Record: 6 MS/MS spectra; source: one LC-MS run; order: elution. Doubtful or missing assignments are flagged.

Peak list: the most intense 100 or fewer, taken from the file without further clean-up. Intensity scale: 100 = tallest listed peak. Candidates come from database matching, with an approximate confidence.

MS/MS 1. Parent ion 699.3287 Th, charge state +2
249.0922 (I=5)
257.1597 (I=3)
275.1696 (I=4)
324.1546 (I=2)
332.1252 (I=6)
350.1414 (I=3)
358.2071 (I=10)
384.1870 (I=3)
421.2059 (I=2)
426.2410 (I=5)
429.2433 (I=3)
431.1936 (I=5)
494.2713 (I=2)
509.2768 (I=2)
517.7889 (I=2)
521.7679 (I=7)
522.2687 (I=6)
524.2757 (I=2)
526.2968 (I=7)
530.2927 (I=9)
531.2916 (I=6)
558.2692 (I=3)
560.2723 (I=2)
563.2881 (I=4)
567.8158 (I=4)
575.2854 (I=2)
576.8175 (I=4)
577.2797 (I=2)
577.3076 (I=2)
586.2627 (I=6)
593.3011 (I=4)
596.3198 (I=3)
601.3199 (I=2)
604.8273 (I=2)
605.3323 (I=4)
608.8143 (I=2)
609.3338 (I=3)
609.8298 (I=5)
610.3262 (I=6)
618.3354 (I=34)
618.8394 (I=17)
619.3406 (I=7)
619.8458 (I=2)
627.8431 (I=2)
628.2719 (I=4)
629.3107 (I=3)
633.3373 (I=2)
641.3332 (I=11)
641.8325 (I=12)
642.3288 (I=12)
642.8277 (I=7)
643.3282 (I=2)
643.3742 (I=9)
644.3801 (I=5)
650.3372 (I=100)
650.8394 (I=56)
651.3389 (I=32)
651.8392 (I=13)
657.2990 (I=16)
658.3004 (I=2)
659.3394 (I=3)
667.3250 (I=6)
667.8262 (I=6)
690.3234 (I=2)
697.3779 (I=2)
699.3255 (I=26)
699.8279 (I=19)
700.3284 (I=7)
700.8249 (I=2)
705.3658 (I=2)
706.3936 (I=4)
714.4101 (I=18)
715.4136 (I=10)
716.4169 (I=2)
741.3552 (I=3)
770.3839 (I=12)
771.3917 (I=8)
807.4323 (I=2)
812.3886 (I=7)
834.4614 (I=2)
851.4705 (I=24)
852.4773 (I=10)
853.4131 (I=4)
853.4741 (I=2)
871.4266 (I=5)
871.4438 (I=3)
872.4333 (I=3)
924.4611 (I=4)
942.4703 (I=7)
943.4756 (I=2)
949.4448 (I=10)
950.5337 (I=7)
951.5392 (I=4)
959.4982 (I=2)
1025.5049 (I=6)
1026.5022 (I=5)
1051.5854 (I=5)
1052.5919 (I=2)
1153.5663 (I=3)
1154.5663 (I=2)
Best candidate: FLS[+79.9663]VTLVFPS[+79.9663]K (98%)
Interpreted peaks: 657.2990 = y5 | 770.3839 = y6 | 871.4266 = y7 | 628.2719 = b5 | 741.3552 = b6 | 853.4131 = y7-H2O | 429.2433 = b4-H3PO4 | 530.2927 = b5-H3PO4 | 643.3742 = b6-H3PO4 | 1153.5663 = b10-H3PO4 | 650.3372 = prec-H3PO4++ | 690.3234 = prec-H2O++ | 699.3255 = prec++ | 531.2916 = b5-H3PO4 isotope | 644.3801 = b6-H3PO4 isotope | 650.8394 = prec-H3PO4++ isotope | 651.3389 = prec-H3PO4++ 2nd isotope | 651.8392 = prec-H3PO4++ 3rd isotope | 658.3004 = y5 isotope | 699.8279 = prec++ isotope | 700.3284 = prec++ 2nd isotope | 700.8249 = prec++ 3rd isotope | 771.3917 = y6 isotope | 872.4333 = y7 isotope | 1154.5663 = b10-H3PO4 isotope

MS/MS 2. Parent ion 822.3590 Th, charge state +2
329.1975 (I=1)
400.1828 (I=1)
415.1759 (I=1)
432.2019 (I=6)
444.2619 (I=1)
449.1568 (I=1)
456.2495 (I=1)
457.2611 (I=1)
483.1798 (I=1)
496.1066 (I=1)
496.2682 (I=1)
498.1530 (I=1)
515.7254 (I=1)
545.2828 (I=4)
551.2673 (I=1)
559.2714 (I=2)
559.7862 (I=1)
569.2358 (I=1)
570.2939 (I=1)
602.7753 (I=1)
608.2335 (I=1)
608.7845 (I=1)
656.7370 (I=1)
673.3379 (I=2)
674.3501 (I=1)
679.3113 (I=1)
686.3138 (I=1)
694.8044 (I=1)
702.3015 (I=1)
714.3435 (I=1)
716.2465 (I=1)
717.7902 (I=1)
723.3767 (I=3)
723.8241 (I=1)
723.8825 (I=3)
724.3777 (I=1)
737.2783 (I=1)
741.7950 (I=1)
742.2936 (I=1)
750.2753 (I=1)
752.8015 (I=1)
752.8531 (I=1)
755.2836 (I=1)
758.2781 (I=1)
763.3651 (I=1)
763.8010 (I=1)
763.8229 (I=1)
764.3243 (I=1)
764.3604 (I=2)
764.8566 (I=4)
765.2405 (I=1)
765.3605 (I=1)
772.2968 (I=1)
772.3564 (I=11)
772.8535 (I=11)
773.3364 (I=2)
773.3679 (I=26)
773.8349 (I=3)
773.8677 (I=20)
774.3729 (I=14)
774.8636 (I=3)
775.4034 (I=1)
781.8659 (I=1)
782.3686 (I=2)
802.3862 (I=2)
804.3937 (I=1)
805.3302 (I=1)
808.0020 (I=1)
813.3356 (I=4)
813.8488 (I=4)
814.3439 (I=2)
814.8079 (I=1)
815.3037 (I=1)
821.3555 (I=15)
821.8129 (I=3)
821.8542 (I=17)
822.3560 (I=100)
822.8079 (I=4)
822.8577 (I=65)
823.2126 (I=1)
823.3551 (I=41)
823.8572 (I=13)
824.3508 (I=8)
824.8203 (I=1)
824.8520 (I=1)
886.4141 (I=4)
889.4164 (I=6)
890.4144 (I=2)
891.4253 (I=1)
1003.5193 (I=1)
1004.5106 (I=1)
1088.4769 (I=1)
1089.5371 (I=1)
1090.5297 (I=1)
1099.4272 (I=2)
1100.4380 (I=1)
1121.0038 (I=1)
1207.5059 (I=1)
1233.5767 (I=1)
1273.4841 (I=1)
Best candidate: KDS[+79.9663]SGSISEQLPC[+57.0215]R (70%); else KDSS[+79.9663]GSISEQLPC[+57.0215]R (30%)
Interpreted peaks under the best match: 432.2019 = y3 | 545.2828 = y4 | 673.3379 = y5 | 802.3862 = y6 | 889.4164 = y7 | 1089.5371 = y9 | 1233.5767 = y11 | 498.1530 = b4 | 755.2836 = b7 | 1099.4272 = b10 | 415.1759 = y3-NH3 | 608.7845 = y11-NH3++ | 400.1828 = b4-H3PO4 | 737.2783 = b7-H2O | 686.3138 = b13-H3PO4++ | 773.3679 = prec-H3PO4++ | 813.3356 = prec-H2O++ | 813.8488 = prec-NH3++ | 822.3560 = prec++ | 773.8677 = prec-H3PO4++ isotope | 774.3729 = prec-H3PO4++ 2nd isotope | 814.3439 = prec-NH3++ isotope | 822.8577 = prec++ isotope | 823.3551 = prec++ 2nd isotope | 823.8572 = prec++ 3rd isotope | 890.4144 = y7 isotope | 891.4253 = y7 2nd isotope | 1100.4380 = b10 isotope

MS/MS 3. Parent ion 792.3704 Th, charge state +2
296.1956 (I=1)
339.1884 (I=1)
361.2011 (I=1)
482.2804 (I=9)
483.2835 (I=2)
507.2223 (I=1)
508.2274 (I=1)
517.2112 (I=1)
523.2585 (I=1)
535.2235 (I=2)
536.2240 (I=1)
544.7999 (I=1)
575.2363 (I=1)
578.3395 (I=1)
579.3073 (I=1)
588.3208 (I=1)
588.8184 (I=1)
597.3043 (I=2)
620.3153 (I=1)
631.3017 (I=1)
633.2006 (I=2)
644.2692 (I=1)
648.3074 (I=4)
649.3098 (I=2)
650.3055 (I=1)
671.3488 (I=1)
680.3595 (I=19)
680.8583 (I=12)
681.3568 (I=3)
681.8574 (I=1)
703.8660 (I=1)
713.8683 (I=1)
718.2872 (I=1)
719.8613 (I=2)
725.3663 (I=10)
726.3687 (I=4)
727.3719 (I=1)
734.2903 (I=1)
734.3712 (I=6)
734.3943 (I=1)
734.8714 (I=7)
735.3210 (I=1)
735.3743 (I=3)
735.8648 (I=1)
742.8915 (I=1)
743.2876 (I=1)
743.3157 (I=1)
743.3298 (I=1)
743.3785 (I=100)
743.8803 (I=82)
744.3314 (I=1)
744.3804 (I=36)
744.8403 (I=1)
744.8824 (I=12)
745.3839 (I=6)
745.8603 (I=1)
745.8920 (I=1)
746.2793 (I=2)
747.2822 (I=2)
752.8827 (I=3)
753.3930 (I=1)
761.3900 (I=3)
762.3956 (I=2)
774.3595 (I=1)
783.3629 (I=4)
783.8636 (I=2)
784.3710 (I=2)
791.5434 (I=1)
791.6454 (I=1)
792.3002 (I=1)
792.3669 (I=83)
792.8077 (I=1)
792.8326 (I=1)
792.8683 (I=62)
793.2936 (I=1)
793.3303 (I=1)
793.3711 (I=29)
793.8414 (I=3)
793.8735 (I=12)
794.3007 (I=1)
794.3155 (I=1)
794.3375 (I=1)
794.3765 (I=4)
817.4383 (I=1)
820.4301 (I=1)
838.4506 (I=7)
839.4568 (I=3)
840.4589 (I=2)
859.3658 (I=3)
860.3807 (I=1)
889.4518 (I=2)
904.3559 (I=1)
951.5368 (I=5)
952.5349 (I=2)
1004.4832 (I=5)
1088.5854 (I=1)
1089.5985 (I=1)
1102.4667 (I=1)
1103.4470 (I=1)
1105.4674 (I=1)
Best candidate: GS[+79.9663]PSSHLLGADHGLR (95%)
Interpreted peaks: 482.2804 = y4 | 597.3043 = y5 | 725.3663 = y7 | 838.4506 = y8 | 951.5368 = y9 | 1088.5854 = y10 | 544.7999 = y10++ | 588.3208 = y11++ | 680.3595 = y13++ | 633.2006 = b6 | 746.2793 = b7 | 859.3658 = b8 | 1102.4667 = b11 | 579.3073 = y5-H2O | 820.4301 = y8-H2O | 671.3488 = y13-H2O++ | 535.2235 = b6-H3PO4 | 648.3074 = b7-H3PO4 | 761.3900 = b8-H3PO4 | 889.4518 = b10-H3PO4 | 1004.4832 = b11-H3PO4 | 718.2872 = a7 | 743.3785 = prec-H3PO4++ | 783.3629 = prec-H2O++ | 792.3669 = prec++ | 483.2835 = y4 isotope | 536.2240 = b6-H3PO4 isotope | 588.8184 = y11++ isotope | 649.3098 = b7-H3PO4 isotope | 680.8583 = y13++ isotope | 681.3568 = y13++ 2nd isotope | 681.8574 = y13++ 3rd isotope | 726.3687 = y7 isotope | 727.3719 = y7 2nd isotope | 743.8803 = prec-H3PO4++ isotope | 744.3804 = prec-H3PO4++ 2nd isotope | 744.8824 = prec-H3PO4++ 3rd isotope | 747.2822 = b7 isotope | 762.3956 = b8-H3PO4 isotope | 783.8636 = prec-H2O++ isotope | 784.3710 = prec-H2O++ 2nd isotope | 792.8683 = prec++ isotope | 793.3711 = prec++ 2nd isotope | 793.8735 = prec++ 3rd isotope | 839.4568 = y8 isotope | 840.4589 = y8 2nd isotope | 952.5349 = y9 isotope | 1089.5985 = y10 isotope

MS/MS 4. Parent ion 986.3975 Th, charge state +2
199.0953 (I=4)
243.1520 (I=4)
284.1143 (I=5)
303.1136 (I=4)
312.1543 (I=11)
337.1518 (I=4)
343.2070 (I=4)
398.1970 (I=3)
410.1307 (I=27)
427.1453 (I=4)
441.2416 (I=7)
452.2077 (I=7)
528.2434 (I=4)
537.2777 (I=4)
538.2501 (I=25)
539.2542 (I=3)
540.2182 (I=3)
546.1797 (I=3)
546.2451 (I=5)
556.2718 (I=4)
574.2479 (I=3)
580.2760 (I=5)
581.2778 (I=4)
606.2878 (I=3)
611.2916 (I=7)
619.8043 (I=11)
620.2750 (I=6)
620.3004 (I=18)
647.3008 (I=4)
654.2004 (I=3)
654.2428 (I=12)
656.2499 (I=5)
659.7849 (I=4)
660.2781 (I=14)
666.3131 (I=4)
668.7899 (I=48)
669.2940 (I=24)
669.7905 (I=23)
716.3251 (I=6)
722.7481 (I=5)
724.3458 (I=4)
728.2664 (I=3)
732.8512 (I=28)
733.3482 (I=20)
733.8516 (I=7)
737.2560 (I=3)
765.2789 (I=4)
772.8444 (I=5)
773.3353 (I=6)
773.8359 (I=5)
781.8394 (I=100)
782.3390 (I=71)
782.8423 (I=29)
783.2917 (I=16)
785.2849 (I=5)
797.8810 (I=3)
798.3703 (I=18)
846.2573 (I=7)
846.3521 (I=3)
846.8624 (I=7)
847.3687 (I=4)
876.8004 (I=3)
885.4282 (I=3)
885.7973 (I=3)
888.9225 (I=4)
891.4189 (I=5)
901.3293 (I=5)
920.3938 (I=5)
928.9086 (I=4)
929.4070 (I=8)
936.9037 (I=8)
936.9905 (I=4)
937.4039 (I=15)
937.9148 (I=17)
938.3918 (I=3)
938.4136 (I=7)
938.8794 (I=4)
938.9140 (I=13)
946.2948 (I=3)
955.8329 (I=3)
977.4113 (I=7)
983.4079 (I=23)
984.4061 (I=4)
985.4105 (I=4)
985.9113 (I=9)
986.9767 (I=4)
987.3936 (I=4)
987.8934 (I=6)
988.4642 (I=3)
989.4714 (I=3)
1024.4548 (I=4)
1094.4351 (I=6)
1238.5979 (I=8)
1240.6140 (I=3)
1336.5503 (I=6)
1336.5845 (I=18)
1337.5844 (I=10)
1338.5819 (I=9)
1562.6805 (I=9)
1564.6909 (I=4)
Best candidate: S[+79.9663]LEPEPQQSLEDGS[+79.9663]PAK (99%)
Interpreted peaks: 654.2428 = y6 | 783.2917 = y7 | 983.4079 = y9 | 620.2750 = y11++ | 1336.5845 = y12 | 668.7899 = y12++ | 1562.6805 = y14 | 781.8394 = y14++ | 846.3521 = y15++ | 410.1307 = b3 | 441.2416 = y5-H3PO4 | 556.2718 = y6-H3PO4 | 765.2789 = y7-H2O | 885.4282 = y9-H3PO4 | 1094.4351 = y10-NH3 | 1238.5979 = y12-H3PO4 | 619.8043 = y12-H3PO4++ | 659.7849 = y12-H2O++ | 660.2781 = y12-NH3++ | 732.8512 = y14-H3PO4++ | 772.8444 = y14-H2O++ | 773.3353 = y14-NH3++ | 312.1543 = b3-H3PO4 | 538.2501 = b5-H3PO4 | 891.4189 = b8-H3PO4 | 937.4039 = prec-H3PO4++ | 977.4113 = prec-H2O++ | 580.2760 = internal-PEPQQ | 539.2542 = b5-H3PO4 isotope | 581.2778 = internal-PEPQQ isotope | 669.2940 = y12++ isotope | 669.7905 = y12++ 2nd isotope | 733.3482 = y14-H3PO4++ isotope | 733.8516 = y14-H3PO4++ 2nd isotope | 773.8359 = y14-NH3++ isotope | 782.3390 = y14++ isotope | 782.8423 = y14++ 2nd isotope | 984.4061 = y9 isotope | 985.4105 = y9 2nd isotope | 1337.5844 = y12 isotope | 1338.5819 = y12 2nd isotope

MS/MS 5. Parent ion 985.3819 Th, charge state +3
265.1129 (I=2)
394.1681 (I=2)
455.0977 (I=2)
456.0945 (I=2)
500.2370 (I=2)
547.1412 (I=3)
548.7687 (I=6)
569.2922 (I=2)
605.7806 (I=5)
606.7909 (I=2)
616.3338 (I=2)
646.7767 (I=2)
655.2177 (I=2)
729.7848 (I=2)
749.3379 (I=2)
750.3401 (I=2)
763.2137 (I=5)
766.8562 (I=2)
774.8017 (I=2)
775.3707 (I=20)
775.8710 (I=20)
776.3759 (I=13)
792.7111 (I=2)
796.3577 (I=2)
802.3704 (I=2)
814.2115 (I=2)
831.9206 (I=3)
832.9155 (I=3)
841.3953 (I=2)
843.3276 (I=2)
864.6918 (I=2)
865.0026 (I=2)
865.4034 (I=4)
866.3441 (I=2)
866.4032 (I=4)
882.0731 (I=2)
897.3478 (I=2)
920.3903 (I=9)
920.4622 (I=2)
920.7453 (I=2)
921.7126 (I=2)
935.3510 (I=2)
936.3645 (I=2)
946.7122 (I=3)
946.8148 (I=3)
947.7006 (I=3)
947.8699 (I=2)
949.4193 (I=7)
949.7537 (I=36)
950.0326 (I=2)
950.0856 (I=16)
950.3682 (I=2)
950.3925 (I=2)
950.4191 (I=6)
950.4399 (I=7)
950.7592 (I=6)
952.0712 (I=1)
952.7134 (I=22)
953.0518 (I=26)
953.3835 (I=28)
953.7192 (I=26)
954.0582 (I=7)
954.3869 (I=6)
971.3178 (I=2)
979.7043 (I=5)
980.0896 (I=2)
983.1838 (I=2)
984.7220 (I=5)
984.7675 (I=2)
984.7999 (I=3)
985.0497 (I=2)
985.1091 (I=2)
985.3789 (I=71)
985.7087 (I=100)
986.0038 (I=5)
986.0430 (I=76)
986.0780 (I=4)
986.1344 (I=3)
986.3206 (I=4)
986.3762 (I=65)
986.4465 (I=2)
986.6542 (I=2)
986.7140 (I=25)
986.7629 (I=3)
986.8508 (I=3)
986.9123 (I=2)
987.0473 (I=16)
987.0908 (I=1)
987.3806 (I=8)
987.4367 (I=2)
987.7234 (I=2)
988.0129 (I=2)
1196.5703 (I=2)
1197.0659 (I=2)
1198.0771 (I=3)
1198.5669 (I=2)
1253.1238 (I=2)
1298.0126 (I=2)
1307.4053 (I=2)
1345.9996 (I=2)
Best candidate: T[+79.9663]YSDTDSC[+57.0215]S[+79.9663]DIPLEDPDRPVHC[+57.0215]SK (25%); else T[+79.9663]YSDTDS[+79.9663]C[+57.0215]SDIPLEDPDRPVHC[+57.0215]SK (25%); else TYS[+79.9663]DTDSC[+57.0215]S[+79.9663]DIPLEDPDRPVHC[+57.0215]SK (10%); else TYS[+79.9663]DTDS[+79.9663]C[+57.0215]SDIPLEDPDRPVHC[+57.0215]SK (10%)
Interpreted peaks under the best match: 394.1681 = y3 | 605.7806 = y10++ | 775.3707 = y13++ | 831.9206 = y14++ | 547.1412 = b4 | 763.2137 = b6 | 766.8562 = y13-NH3++ | 1307.4053 = b11-H3PO4 | 952.7134 = prec-H3PO4+++ | 979.7043 = prec-NH3+++ | 985.3789 = prec+++ | 775.8710 = y13++ isotope | 776.3759 = y13++ 2nd isotope | 953.0518 = prec-H3PO4+++ isotope | 953.3835 = prec-H3PO4+++ 2nd isotope | 953.7192 = prec-H3PO4+++ 3rd isotope | 985.7087 = prec+++ isotope | 986.0430 = prec+++ 2nd isotope

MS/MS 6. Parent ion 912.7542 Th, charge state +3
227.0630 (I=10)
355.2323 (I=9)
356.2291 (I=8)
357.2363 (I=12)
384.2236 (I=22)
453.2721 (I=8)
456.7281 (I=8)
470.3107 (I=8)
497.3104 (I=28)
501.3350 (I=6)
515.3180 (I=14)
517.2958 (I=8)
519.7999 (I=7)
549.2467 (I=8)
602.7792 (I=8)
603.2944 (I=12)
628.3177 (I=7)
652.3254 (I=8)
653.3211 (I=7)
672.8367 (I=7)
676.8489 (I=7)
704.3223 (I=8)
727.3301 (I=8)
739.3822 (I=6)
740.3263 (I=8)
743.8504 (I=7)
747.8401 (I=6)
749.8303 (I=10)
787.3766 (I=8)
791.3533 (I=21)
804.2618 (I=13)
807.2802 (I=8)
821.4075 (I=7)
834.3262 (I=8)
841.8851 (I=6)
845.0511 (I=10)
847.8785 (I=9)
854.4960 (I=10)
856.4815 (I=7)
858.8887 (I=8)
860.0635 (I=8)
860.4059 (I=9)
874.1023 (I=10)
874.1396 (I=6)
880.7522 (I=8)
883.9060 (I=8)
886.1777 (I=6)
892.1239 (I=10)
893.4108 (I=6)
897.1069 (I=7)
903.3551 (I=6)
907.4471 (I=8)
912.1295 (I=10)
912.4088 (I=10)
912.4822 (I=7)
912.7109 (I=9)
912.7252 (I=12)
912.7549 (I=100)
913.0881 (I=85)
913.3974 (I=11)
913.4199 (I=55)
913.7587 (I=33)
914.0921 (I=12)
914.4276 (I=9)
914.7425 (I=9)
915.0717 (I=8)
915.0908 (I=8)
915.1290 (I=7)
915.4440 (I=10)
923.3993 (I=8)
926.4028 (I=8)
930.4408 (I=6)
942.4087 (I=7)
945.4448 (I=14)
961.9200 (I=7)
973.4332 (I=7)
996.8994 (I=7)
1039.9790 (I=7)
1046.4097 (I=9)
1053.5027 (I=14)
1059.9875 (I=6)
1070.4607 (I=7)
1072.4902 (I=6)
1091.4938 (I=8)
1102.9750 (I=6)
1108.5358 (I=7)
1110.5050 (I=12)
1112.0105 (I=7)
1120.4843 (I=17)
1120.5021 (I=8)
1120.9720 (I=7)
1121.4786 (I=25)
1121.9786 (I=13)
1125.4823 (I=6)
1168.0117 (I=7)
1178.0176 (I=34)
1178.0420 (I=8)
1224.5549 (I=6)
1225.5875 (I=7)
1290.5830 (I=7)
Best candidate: AAGALLTEGEAC[+57.0215]HM[+15.9949]SLSS[+79.9663]PELGPLTK (50%); else AAGALLTEGEAC[+57.0215]HM[+15.9949]SLS[+79.9663]SPELGPLTK (35%)
Interpreted peaks under the best match: 515.3180 = y5 | 854.4960 = y8 | 1108.5358 = y10 | 1120.4843 = y20++ | 384.2236 = b5 | 497.3104 = b6 | 1091.4938 = y10-NH3 | 1168.0117 = y21-H2O++ | 1224.5549 = y22-H2O++ | 356.2291 = a5 | 912.7549 = prec+++ | 913.0881 = prec+++ isotope | 913.4199 = prec+++ 2nd isotope | 913.7587 = prec+++ 3rd isotope

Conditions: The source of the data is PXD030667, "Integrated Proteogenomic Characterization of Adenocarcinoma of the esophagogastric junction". Material from Homo sapiens was analysed. Proteogenomic study of adenocarcinoma of the esophagogastric junction (AEG), profiling the proteome and phosphoproteome of tumor tissues and paired normal adjacent tissues from 103 untreated patients. Tumor versus normal differences and proteomic subtypes of tumors were examined. The digestion used trypsin. Instrument used: autoflex.